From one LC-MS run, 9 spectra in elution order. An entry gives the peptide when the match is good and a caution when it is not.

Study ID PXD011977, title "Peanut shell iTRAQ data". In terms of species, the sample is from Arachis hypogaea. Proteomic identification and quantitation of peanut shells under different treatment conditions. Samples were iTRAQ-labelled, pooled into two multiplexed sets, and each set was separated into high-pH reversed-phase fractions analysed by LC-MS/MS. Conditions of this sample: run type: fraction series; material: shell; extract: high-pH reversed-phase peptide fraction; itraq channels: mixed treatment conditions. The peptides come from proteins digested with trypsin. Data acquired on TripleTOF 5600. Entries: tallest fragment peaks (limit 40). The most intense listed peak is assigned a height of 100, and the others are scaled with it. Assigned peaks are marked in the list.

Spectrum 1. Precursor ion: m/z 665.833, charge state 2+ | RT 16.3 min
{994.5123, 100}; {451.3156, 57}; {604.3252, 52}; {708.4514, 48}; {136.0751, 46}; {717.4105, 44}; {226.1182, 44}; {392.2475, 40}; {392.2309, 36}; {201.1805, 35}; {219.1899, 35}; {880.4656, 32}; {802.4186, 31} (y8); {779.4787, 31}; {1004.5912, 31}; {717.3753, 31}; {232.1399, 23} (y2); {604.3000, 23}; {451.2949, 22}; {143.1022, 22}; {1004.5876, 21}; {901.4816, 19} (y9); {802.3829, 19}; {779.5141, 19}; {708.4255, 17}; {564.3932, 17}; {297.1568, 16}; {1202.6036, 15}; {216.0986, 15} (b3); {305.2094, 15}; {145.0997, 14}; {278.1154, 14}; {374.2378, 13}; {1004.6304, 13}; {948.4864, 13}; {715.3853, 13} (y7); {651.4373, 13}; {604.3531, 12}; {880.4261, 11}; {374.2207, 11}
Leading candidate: TGGLTVSLASPDGR - fairly high, 90%

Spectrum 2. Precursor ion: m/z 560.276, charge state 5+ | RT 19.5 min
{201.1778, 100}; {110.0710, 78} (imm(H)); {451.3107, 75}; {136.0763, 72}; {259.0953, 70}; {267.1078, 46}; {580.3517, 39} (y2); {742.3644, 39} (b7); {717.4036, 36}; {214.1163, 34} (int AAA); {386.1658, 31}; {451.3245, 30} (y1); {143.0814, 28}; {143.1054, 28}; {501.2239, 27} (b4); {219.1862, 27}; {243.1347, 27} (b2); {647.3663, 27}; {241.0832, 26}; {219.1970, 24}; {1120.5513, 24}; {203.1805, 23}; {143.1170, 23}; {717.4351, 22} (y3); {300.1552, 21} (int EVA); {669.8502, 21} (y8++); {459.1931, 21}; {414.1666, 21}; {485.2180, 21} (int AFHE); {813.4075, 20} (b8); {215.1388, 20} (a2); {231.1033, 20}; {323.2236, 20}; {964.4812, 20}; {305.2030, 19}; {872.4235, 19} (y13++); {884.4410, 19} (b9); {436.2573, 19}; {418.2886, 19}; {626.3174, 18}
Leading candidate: IEEEVAAAAAVGSGGFAFHEHHEK(itraq8) - fairly high, 90%

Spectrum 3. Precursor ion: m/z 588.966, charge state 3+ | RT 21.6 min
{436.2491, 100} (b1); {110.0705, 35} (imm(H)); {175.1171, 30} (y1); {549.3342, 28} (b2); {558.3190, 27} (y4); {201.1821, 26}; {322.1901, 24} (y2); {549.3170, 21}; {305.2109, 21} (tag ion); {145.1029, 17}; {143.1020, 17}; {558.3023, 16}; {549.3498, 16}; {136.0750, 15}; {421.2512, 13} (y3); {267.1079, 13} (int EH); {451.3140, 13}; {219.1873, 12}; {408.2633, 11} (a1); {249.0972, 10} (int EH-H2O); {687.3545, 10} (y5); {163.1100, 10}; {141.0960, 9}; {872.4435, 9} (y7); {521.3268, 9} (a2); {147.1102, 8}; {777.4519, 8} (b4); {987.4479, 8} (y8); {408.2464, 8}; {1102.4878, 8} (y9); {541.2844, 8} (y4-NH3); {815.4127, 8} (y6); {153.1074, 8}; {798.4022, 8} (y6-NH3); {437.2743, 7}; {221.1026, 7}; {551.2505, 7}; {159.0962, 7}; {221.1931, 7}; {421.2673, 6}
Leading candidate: (itraq8)-MLLDN(deam)GQEHVFR selected as M+1 - medium, 80% / (itraq8)-MLLDNGQEHVFR selected as M+2 - very low, 5%
A deamidated peptide is hard to tell from a heavier isotope of the unmodified one.

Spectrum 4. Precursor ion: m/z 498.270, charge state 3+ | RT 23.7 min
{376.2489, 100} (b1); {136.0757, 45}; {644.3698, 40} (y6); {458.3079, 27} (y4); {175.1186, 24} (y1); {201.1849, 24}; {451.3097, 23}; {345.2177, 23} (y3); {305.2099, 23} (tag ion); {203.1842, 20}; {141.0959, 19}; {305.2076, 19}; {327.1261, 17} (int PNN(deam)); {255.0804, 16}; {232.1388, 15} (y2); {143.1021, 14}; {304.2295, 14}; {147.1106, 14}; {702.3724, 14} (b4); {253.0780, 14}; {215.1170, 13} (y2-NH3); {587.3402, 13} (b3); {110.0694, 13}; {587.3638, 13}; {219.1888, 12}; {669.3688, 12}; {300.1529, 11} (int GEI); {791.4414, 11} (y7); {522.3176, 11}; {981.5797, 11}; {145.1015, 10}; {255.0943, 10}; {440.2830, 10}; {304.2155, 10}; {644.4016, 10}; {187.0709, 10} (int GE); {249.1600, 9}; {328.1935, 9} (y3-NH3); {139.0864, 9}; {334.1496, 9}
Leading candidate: (itraq8)-APNN(deam)FGEIIGR - low, 40% / (itraq8)-APN(deam)NFGEIIGR - very low, 30% / (itraq8)-APNNFGEIIGR selected as M+1 - very low, 25%

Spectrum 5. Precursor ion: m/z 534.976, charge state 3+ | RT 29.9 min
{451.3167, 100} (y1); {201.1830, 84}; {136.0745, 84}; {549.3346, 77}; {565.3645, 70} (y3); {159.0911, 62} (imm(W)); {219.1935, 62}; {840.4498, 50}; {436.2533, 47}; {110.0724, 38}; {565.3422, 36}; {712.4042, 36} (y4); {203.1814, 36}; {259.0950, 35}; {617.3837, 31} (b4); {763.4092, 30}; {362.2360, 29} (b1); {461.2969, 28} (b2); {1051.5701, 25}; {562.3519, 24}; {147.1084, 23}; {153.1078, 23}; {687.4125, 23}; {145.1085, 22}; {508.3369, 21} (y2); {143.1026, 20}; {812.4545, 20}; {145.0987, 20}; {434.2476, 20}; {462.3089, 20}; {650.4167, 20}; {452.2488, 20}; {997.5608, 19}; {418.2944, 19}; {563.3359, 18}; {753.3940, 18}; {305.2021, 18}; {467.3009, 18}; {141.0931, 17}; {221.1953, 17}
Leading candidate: (itraq8)-GVVGSWFGGK(itraq8) selected as M+1 - fairly high, 95%

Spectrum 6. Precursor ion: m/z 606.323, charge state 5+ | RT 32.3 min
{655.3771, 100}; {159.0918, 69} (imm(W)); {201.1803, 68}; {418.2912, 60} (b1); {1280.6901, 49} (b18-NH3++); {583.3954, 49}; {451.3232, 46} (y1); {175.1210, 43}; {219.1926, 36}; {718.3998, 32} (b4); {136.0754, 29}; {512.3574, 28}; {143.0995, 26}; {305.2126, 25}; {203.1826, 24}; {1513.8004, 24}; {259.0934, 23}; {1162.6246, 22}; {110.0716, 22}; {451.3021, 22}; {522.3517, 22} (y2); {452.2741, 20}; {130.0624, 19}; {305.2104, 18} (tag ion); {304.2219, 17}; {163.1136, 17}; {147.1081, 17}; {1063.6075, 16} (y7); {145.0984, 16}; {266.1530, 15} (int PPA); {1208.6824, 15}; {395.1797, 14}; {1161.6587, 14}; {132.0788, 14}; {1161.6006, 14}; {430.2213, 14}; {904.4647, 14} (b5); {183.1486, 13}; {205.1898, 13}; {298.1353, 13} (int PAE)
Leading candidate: (itraq8)-LQDGWLEN(deam)GDK(itraq8)VPPAEFAK(itraq8) - medium, 70% / (itraq8)-LQDGWLENGDK(itraq8)VPPAEFAK(itraq8) selected as M+1 - very low, 15%
A deamidated peptide is hard to tell from a heavier isotope of the unmodified one.

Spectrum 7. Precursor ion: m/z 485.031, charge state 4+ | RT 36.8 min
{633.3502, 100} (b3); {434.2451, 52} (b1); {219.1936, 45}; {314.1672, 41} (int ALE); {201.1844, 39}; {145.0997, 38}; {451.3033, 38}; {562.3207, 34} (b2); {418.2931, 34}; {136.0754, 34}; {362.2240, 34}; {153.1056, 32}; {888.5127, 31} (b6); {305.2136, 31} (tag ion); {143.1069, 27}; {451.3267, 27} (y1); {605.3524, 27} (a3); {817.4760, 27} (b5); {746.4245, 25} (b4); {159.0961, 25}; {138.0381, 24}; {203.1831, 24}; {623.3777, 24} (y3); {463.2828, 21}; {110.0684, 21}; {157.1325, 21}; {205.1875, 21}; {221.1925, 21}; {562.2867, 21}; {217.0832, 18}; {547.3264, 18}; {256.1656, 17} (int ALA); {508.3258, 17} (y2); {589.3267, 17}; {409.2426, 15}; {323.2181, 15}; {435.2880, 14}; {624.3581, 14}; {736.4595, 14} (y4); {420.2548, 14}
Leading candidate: (itraq8)-EQALAALEAIN(deam)GK(itraq8) - fairly high, 90% / (itraq8)-EQALAALEAINGK(itraq8) selected as M+1 - very low, 10%
A deamidated peptide is hard to tell from a heavier isotope of the unmodified one.

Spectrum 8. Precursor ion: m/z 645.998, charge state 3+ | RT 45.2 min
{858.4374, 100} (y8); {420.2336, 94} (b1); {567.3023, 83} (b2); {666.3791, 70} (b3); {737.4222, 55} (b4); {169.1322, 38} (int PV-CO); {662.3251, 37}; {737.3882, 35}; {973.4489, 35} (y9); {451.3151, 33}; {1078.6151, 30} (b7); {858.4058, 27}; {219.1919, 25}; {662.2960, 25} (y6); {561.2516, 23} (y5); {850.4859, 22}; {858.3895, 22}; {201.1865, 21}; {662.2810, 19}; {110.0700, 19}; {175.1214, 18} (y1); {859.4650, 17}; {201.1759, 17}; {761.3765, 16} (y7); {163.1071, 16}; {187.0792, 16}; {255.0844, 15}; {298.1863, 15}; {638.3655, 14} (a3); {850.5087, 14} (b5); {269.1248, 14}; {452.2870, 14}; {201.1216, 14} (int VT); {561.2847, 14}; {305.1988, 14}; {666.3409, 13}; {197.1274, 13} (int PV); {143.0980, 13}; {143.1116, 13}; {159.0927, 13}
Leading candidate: (itraq8)-N(deam)FVAILDPVTGEAER - high, 99%

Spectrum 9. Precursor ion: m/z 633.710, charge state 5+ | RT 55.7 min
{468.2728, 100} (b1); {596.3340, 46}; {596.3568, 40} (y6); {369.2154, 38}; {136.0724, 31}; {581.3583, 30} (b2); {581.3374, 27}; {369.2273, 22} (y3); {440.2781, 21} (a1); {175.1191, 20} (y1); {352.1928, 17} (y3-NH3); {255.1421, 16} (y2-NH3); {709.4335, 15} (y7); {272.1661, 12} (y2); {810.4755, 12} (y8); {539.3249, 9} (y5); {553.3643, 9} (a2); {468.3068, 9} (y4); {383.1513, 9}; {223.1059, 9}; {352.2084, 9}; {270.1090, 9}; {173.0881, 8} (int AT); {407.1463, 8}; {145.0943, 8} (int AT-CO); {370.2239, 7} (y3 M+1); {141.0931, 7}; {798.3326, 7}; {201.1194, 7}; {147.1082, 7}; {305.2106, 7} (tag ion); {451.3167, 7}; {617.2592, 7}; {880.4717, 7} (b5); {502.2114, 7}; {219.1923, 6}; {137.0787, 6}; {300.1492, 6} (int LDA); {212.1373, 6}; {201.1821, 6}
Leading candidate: (itraq8)-YIPSN(deam)TFSYYDQVLDATATLGAVPPR - medium, 70% / (itraq8)-YIPSNTFSYYDQVLDATATLGAVPPR selected as M+1 - very low, 10%
A deamidated peptide is hard to tell from a heavier isotope of the unmodified one.